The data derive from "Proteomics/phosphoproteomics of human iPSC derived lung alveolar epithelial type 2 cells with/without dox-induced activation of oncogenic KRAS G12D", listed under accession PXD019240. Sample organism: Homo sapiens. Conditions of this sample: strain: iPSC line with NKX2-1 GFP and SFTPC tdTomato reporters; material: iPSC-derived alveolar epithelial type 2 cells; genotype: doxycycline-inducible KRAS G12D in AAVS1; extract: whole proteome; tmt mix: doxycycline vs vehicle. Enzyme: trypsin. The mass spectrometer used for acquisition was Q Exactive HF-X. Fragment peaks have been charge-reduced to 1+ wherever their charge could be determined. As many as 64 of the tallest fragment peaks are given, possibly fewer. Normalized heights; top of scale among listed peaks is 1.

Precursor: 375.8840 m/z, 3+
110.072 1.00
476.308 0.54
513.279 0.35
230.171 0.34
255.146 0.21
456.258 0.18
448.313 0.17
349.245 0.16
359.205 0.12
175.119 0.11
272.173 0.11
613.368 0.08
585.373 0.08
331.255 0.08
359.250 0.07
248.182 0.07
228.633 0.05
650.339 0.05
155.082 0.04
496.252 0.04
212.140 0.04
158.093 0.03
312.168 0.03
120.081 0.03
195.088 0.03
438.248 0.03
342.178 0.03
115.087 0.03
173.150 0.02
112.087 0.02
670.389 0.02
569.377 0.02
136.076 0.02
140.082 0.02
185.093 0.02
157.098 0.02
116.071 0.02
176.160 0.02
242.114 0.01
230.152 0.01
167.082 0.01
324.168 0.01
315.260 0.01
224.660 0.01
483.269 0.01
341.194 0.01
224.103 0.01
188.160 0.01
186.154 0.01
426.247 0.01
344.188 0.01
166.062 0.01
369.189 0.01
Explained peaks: 175.119: y1; 272.173: y2; 359.205: y3; 456.258: y4; 228.633: y4^2; 513.279: y5; 650.339: y6; 476.308: b2; 613.368: b3; 670.389: b4; 158.093: y1-NH3; 255.146: y2-NH3; 341.194: y3-H2O; 342.178: y3-NH3; 438.248: y4-H2O; 496.252: y5-NH3; 349.245: a1; 448.313: a2; 585.373: a3; 155.082: internal GP; 157.098: internal PS-CO; 167.082: internal PS-H2O; 185.093: internal PS; 195.088: internal HG; 224.103: internal GPS-H2O; 242.114: internal GPS; 110.072: imm(H); 112.087: imm(R-NH3); 120.081: imm(F); 230.171: intact tag
Best match: (tmt)-FVHGPSPR (confidence 0.99)
Modifications: a TMT 6/10/11-plex tag on the N-terminus
Elemental formula: C49[13C]4H81N14[15N]O12
Monoisotopic mass: 1124.6294 Da
Matched intensity: 87%
Bond coverage: 6 of 7
Protein match: Zinc finger CCCH domain-containing protein 13 (ZC3H13, Q5T200)
Protein positions: 59-66
Precursor neutral mass: 1124.630 Da
Residues whose order the peaks leave open: F1-V2